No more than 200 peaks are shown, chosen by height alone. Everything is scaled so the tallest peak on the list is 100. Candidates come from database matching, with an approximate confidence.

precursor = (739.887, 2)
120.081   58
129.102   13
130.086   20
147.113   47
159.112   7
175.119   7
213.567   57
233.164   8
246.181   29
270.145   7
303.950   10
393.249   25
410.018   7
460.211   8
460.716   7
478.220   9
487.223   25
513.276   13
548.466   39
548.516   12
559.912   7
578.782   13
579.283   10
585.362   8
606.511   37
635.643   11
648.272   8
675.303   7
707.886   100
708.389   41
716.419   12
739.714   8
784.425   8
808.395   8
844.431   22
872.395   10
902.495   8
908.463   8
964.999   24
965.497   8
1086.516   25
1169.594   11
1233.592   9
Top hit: NRLEPM[+15.9949]DTIFVK [98%]
Formula: C65H107N17O20S; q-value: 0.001; Source protein: Rho GTPase-activating protein 21 (Arhgap21, Q6DFV3); Organism: Mus musculus; Measured neutral mass: 1477.759 Da
Peaks accounted for:
m/z 147.113: y1
m/z 246.181: y2
m/z 393.249: y3
m/z 513.276: b4
m/z 872.395: b7
m/z 487.223: b8²⁺
m/z 1086.516: b9
m/z 1233.592: b10
m/z 129.102: y1-H2O
m/z 130.086: y1-NH3
m/z 902.495: y8-CH4SO
m/z 808.395: b7-CH4SO
m/z 478.220: b8-H2O²⁺
m/z 1169.594: b10-CH4SO
m/z 707.886: precursor-CH4SO²⁺
m/z 120.081: imm F
m/z 708.389: precursor-CH4SO²⁺ isotope

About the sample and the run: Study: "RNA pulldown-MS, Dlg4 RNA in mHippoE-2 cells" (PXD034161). Sample origin: Mus musculus. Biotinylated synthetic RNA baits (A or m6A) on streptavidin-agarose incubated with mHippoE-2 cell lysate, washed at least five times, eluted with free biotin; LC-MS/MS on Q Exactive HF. Conditions of this sample: strain: mHippoE-2; material: hippocampal cell line lysate; extract: RNA pulldown, streptavidin-agarose, biotin elution. For digestion, trypsin was used. Acquisition was done on Q Exactive HF.